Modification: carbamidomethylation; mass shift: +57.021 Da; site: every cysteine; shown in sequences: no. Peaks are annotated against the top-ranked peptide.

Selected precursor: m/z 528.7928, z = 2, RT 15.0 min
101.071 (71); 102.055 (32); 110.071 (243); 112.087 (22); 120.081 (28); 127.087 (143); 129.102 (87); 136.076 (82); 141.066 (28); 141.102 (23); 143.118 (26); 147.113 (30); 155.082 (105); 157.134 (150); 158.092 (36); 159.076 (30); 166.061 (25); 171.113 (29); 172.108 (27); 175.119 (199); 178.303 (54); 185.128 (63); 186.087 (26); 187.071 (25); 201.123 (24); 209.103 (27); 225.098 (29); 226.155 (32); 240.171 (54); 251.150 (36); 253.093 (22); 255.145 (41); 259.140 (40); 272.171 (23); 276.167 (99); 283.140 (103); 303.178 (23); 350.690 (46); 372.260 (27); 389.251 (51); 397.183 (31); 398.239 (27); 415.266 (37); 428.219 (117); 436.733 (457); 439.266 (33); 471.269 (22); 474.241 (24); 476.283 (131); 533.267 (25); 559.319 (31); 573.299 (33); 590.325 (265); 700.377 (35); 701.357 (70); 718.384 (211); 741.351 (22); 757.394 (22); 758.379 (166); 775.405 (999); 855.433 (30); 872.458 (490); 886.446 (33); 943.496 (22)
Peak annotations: y1 = 175.119, y2 = 276.167, y3 = 389.251, y4 = 476.283, y5 = 590.325, y6 = 718.384, y7 = 775.405, y8 = 872.458, y8²⁺ = 436.733, y9 = 943.496, b2 = 185.128, y1-NH3 = 158.092, y2-NH3 = 259.140, y5-NH3 = 573.299, y6-H2O = 700.377, y6-NH3 = 701.357, y6-H2O²⁺ = 350.690, y7-H2O = 757.394, y7-NH3 = 758.379, y8-NH3 = 855.433, y8-NH3²⁺ = 428.219, a2 = 157.134, int(PG-CO) = 127.087, int(PG) = 155.082, int(GQ) = 186.087, int(SI) = 201.123, int(PGQ) = 283.140, int(PGQN) = 397.183, Imm-Q = 101.071, Imm-R-NH3 = 112.087
Proposed sequence: LAPGQNSITR (prob. 99%)
Molecular formula: C44H77N15O15
Theoretical neutral mass: 1055.5724 Da
Error: -1.2 ppm
Explained intensity: 76%
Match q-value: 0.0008
Protein: Tyrosinase copper-binding domain-containing protein (O3P69_015327, A0AAW0T3R8)
Taxon: Scylla paramamosain
Order not shown by the fragments: none

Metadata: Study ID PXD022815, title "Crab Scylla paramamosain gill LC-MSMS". Taxon: Scylla paramamosain. Enzyme used for proteolysis: trypsin. Spectra were acquired by HCD fragmentation; the instrument was Orbitrap Fusion Lumos.